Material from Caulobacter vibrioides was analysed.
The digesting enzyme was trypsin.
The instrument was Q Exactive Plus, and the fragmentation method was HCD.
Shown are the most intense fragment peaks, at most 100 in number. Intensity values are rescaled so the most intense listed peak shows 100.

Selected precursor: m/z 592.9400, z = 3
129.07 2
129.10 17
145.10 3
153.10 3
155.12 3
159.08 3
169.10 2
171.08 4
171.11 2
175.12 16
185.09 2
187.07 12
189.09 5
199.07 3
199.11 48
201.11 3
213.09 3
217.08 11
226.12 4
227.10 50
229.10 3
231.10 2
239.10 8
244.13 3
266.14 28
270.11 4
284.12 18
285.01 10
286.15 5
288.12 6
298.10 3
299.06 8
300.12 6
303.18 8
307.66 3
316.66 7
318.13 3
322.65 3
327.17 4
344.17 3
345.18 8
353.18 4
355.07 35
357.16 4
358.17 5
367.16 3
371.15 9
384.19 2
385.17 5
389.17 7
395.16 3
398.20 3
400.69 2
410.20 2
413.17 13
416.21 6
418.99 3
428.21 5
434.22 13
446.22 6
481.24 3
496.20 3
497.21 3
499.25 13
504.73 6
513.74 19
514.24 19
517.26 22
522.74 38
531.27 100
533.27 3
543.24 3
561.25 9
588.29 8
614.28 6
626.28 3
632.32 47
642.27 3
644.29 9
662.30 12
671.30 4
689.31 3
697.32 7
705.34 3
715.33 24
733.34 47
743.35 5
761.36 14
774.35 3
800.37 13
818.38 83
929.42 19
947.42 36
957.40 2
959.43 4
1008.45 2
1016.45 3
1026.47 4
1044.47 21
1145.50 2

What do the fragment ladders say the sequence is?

Precursor: m/z 592.9400; charge: 3+; neutral mass: 1775.798 Da.

y ladder as read from the C-terminus, with water plus a proton (19.018) as the base:
y1 175.12: +156.10 = R
y2 303.18: +128.06 = Q
y3 434.22: +131.04 = M
y4 531.27: +97.05 = P
y5 632.32: +101.05 = T
y6 761.36: +129.04 = E
y7 818.38: +57.02 = G
y8 947.42: +129.04 = E
y9 1044.47: +97.05 = P
Delta mass, final y ion to intact peptide (MH+): 732.34 = an unassigned stretch

b series from the N-terminal end, starting value H+ (1.007):
b2 217.08: +216.07 = a gap that may be D + T, or E + S (this step gives no order)
b3 345.18: +128.10 = K
b4 446.22: +101.04 = T
b5 561.25: +115.03 = D
b6 662.30: +101.05 = T
b7 733.34: +71.04 = A
b9 959.43: +226.09 = a gap that may be E + P (this step gives no order)
b10 1016.45: +57.02 = G
b11 1145.50: +129.05 = E

These singly charged ions give only part of the sequence: {216.07}KTDTAPEGETPMQR.

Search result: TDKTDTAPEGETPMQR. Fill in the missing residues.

TD weighs 216.075, for the gap of 216.07.
Whole peptide: calculated 1775.800 Da, measured 1775.798.

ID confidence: 99%
Identified fragments: internal-EG-CO at 159.08; internal-AP at 169.10; internal-TP-CO at 171.11; y1 at 175.12; internal-EG at 187.07; a2 at 189.09; b2-H2O at 199.07; internal-TP at 199.11; internal-PM-CO at 201.11; internal-ET-H2O at 213.09; b2 at 217.08; internal-PE at 227.10; internal-PM at 229.10; internal-ET at 231.10; internal-DK at 244.13; y4^2 at 266.14; internal-DTA-H2O at 270.11; internal-PEG at 284.12; y2-NH3 at 286.15; internal-DTA at 288.12; internal-TDT-H2O at 300.12; y2 at 303.18; y5-H2O^2 at 307.66; y5^2 at 316.66; internal-TDT at 318.13; b6-H2O^2 at 322.65; b3-H2O at 327.17; b3 at 345.18; internal-PMQ at 357.16; b7-H2O^2 at 358.17; internal-DTAP at 385.17; internal-TDTA at 389.17; y7-H2O^2 at 400.69; internal-PEGE at 413.17; b4-H2O at 428.21; y3 at 434.22; b4 at 446.22; y9-H2O^2 at 513.74; y4-NH3 at 514.24; y9^2 at 522.74; y4 at 531.27; b5-H2O at 543.24; b5 at 561.25; y5 at 632.32; b6-H2O at 644.29; b6 at 662.30; a7 at 705.34; b7-H2O at 715.33; b7 at 733.34; y6-H2O at 743.35; y6 at 761.36; y7-H2O at 800.37; y7 at 818.38; y8-H2O at 929.42; y8 at 947.42; b9 at 959.43; b10 at 1016.45; y9-H2O at 1026.47; y9 at 1044.47; b11 at 1145.50